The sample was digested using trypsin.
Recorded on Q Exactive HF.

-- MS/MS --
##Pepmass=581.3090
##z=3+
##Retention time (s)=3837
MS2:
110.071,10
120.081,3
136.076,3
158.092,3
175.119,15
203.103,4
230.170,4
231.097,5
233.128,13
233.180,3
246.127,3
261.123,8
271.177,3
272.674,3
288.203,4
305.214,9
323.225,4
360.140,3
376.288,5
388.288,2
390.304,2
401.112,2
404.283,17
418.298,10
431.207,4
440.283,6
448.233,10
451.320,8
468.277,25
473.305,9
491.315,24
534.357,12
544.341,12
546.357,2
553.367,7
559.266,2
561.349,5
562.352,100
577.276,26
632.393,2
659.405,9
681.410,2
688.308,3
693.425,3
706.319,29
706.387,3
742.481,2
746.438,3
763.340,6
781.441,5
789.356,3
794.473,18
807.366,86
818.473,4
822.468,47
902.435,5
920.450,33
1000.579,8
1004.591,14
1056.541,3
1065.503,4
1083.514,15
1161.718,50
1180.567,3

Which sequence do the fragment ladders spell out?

Charge 3+ and m/z 581.3090 put the neutral mass of the precursor at 1740.905 Da.

Reading from the C-terminal end, the y series starts at water plus a proton (19.018):
y1 175.119: +156.101 = R
y2 288.203: +113.084 = L/I
y3 448.233: +160.030 = C(+57.02)
y4 577.276: +129.043 = E
y5 706.319: +129.043 = E
y6 807.366: +101.047 = T
y7 920.450: +113.084 = L/I
y8 1083.514: +163.064 = Y
y9 1180.567: +97.053 = P
Delta mass, final y ion to intact peptide (MH+): 561.35 = a gap that could be R + T, after taking off the terminal +304.21

Starting from a proton (1.007), the b series reads from the N-terminus:
b1 404.283: +403.276 = V with the terminal +304.21
b2 491.315: +87.032 = S
b3 562.352: +71.037 = A
b4 659.405: +97.053 = P
b5 822.468: +163.063 = Y

Spectrum assigned to [+304.2071]-VSAPYITEEC[+57.0215]LR (calc. 1740.904 Da). The ladders do not distinguish L from I.

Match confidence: very high
Fragment matches: y1 = 175.119; y2 = 288.203; y3 = 448.233; y4 = 577.276; y5 = 706.319; y6 = 807.366; y7 = 920.450; y8 = 1083.514; y9 = 1180.567; b1 = 404.283; b2 = 491.315; b3 = 562.352; b4 = 659.405; b5 = 822.468; y1-NH3 = 158.092; y2-NH3 = 271.177; y3-NH3 = 431.207; y4-H2O = 559.266; y5-H2O = 688.308; y6-H2O = 789.356; y7-H2O = 902.435; y8-H2O = 1065.503; b2-H2O = 473.305; b3-H2O = 544.341; a1 = 376.288; a3 = 534.357; a5 = 794.473; internal TE-CO = 203.103; internal TE = 231.097; internal PY-CO = 233.128; internal PY = 261.123; internal TEE = 360.140; immonium Y = 136.076; whole tag = 305.214